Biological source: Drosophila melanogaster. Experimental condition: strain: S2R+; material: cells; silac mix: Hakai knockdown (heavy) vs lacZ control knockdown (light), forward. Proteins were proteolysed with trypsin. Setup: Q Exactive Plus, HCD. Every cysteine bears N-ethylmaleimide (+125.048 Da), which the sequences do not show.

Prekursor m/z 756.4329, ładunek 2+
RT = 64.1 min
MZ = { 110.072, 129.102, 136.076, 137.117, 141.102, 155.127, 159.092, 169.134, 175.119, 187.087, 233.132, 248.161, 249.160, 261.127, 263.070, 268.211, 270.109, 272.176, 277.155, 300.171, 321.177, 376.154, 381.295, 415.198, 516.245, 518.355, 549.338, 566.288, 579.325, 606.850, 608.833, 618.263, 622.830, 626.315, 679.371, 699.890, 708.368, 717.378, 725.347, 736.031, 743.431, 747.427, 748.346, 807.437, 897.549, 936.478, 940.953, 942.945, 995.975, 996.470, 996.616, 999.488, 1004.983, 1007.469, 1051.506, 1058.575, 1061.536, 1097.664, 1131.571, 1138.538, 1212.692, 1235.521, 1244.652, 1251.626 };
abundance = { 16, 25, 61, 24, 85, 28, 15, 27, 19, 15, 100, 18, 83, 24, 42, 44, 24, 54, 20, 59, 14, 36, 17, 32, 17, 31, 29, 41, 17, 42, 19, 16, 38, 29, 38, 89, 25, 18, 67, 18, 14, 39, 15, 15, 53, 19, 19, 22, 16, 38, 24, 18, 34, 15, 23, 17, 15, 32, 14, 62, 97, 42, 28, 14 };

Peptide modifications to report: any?
Yes. Modification(s): a heavy SILAC label on K7 and a heavy SILAC label on K12.

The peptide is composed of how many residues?
Residues: 12.

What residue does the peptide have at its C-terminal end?
The residue is lysine (K).

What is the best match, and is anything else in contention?
IWDTVNK[Label:13C(6)15N(2)]EHLLK[Label:13C(6)15N(2)] (prob. 99%)

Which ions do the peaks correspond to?
ion	m/z
imm. H	110.07
y1-H2O	137.12
y1	155.13
imm. W	159.09
y2	268.21
a2	272.18
b2	300.17
y3	381.30
b3	415.20
b4	516.25
y4	518.36
y9++	549.34
b9++	566.29
y10++	606.85
b10++	622.83
b11++	679.37
y11++	699.89
p-H2O++	747.43
y7	897.55
y8	996.62
y9	1097.66
b9	1131.57
y10	1212.69
b10	1244.65

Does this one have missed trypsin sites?
Zero.

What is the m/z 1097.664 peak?
Ion: y9. m/z: 1097.664. Corresponds to the last 9 residues (TVNKEHLLK), charge 1+.

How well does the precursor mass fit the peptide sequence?
By calculation the m/z is 756.4312, which means an error of +2.2 ppm.